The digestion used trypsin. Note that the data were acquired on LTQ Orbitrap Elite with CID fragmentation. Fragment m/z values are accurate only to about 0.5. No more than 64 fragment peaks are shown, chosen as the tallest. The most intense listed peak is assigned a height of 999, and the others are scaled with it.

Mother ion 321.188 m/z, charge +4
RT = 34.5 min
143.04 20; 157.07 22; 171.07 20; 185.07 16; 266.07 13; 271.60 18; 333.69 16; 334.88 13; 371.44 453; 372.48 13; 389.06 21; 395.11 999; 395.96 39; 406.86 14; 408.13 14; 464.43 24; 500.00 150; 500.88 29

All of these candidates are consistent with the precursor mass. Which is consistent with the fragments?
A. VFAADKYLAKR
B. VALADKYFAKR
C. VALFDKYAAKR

VALADKYFAKR, option B. b and y ions matched in the spectrum: 2 for A, 8 for B and 5 for C.

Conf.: secure, 99%
Ions assigned:
* 143.04 = a2
* 157.07 = y1-H2O
* 171.07 = b2
* 371.44 = y9^3
* 395.11 = y10^3
* 464.43 = y7^2
* 500.00 = y8^2